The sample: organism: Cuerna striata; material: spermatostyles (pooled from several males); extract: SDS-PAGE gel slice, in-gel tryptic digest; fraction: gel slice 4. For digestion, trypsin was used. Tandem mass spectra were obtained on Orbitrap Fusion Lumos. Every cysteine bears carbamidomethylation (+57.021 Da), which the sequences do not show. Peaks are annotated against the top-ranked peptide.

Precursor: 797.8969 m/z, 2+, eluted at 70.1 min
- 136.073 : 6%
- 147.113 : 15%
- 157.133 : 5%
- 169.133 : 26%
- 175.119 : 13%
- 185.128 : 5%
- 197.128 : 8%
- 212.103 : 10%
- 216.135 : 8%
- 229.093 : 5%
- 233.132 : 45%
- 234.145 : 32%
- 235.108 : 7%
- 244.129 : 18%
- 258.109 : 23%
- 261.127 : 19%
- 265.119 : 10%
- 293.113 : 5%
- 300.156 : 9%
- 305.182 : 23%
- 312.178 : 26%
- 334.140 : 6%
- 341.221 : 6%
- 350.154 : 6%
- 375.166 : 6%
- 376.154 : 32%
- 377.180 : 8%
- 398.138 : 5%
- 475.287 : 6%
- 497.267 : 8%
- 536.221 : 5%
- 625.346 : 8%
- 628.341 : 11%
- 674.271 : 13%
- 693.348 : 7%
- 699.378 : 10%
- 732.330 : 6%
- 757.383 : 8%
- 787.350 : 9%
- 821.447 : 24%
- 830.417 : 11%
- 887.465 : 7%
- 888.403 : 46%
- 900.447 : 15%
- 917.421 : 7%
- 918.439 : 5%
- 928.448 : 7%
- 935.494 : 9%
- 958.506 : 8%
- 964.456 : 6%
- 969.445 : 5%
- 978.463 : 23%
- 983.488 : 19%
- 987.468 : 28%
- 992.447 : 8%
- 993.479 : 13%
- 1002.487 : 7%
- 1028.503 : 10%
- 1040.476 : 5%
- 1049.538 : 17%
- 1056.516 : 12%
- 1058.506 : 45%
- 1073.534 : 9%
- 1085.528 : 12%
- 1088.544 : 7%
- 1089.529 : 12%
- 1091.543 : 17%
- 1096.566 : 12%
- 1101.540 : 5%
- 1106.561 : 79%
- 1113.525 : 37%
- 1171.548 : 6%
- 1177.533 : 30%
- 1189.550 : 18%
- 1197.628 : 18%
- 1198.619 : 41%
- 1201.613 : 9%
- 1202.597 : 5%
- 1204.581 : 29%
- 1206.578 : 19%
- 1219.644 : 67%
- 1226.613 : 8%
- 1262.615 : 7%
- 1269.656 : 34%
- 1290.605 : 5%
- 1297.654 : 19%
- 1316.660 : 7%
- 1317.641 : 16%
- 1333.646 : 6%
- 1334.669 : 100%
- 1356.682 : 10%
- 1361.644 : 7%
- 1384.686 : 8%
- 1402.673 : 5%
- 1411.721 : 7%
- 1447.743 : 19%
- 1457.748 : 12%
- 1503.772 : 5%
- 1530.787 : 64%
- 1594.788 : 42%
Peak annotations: no assignments
Best candidate: no peptide assigned
Neutral mass: 1593.779 Da